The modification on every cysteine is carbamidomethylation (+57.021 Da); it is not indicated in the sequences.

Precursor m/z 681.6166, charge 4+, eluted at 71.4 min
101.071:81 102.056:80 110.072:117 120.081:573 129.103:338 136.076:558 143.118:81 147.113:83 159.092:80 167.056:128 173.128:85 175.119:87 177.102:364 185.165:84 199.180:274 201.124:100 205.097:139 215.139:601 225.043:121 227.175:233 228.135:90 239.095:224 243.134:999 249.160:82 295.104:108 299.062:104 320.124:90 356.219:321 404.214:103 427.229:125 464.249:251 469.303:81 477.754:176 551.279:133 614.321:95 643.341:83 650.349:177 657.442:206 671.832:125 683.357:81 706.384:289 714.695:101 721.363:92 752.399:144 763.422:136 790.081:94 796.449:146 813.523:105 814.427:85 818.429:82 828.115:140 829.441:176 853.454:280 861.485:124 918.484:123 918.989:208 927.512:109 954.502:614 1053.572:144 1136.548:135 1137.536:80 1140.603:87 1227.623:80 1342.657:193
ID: LELLIDKTENLVDSSVTFKTTSRN - 0.99
Theoretical neutral mass: 2722.4389 Da | Precursor error: -0.6 ppm | Backbone bonds with an ion: 12 of 23 | Protein match: Vesicle-associated membrane protein 7 (VAMP7, P51809) | Protein positions: 154-177 | Taxon: Homo sapiens | Neutral mass: 2722.437 Da | Residues whose order the peaks leave open: L1-E2, D6-L11, K19-N24
Annotation: immonium E (102.056); immonium F (120.081); int. VT-CO (173.128); int. LL-CO (199.180); int. VT (201.124); a2 (215.139); int. LL (227.175); int. NL (228.135); b2 (243.134); b3 (356.219); y7(2+) (427.229); b4 (469.303); y8(2+) (477.754); y11(2+) (614.321); y12(2+) (671.832); y6 (706.384); y19(3+) (714.695); y13(2+) (721.363); y20(3+) (752.399); y21(3+) (790.081); y7 (853.454); y8 (954.502); y9 (1053.572); y10 (1140.603); y11 (1227.623); y12 (1342.657)

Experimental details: Sample from Homo sapiens. The sample: extract: K-GG peptide immunoprecipitation; treatment: none. Fragment ions were generated by HCD.